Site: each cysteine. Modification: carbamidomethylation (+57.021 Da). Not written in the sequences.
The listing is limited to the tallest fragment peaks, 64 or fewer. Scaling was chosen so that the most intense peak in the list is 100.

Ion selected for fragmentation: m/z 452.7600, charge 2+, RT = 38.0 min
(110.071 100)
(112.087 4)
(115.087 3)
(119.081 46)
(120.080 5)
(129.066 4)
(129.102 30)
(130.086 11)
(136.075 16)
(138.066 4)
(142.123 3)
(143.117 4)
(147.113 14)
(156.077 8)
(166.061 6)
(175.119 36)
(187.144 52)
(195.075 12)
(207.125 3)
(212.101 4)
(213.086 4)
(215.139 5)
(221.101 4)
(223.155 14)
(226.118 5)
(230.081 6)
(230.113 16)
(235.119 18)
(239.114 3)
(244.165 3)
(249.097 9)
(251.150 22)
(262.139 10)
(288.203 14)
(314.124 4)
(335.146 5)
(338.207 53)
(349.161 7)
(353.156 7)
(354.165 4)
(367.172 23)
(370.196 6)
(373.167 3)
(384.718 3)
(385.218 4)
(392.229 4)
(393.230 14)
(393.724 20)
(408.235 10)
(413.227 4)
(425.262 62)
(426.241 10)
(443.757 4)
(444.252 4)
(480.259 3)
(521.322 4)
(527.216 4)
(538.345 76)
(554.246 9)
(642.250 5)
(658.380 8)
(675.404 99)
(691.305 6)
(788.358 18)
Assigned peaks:
175.12  y1
288.20  y2
425.26  y3
538.35  y4
675.40  y5
338.21  y5(2+)
230.11  b2
367.17  b3
480.26  b4
408.24  y3-17
521.32  y4-17
658.38  y5-17
393.72  y6-17(2+)
212.10  b2-18
213.09  b2-17
349.16  b3-18
443.76  precursor-18(2+)
223.16  int(HL-28)
251.15  int(HL)
110.07  immonium H
112.09  immonium R-17
Shortlist:
1) TQHLHLR [0.99]
Modifications: none; Precursor error: +1.7 ppm; Matched intensity: 59%; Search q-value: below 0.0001; From protein: Leukotriene A-4 hydrolase (Lta4h, P24527); Residues: 19-25; Observed mass: 903.505 Da

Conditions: Sample origin: Mus musculus. For digestion, trypsin was used. Instrument used: Orbitrap Exploris 480. Fragmentation used: HCD.